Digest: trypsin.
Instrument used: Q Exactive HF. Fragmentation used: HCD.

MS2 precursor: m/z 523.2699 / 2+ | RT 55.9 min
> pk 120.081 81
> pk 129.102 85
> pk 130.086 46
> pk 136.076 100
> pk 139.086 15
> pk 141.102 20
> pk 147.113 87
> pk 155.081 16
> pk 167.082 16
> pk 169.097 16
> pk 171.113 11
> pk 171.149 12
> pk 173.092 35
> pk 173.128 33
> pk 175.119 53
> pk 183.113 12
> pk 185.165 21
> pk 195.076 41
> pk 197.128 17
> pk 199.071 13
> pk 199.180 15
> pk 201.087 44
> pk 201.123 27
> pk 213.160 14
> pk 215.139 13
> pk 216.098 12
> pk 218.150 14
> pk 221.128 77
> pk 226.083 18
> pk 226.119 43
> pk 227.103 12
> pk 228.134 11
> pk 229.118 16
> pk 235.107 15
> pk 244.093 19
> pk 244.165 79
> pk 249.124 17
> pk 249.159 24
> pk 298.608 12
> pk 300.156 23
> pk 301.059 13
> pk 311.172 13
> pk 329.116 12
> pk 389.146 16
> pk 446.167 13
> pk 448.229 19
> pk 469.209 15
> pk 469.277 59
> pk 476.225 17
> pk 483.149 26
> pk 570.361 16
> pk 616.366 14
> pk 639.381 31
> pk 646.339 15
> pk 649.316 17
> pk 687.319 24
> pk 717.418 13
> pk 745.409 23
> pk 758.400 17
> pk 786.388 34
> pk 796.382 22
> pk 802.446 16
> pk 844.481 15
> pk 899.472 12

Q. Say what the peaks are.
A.
129.102 → y1-H2O+
130.086 → y1-NH3+
136.076 → imm Y
147.113 → y1+
216.098 → a2+
226.083 → b2-H2O+
244.093 → b2+
244.165 → y2+
389.146 → b3-H2O+
446.167 → b4-H2O+
469.277 → y4+
639.381 → y6+
802.446 → y7+

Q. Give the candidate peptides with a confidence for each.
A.
1. ENYGLPQPK [confident]

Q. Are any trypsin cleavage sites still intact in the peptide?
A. It has none.

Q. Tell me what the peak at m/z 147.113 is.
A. Assignment for m/z 147.113: y1+, i.e. the last residue (K), charge 1+.

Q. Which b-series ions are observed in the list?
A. b2.

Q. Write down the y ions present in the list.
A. y1, y2, y4, y6 and y7.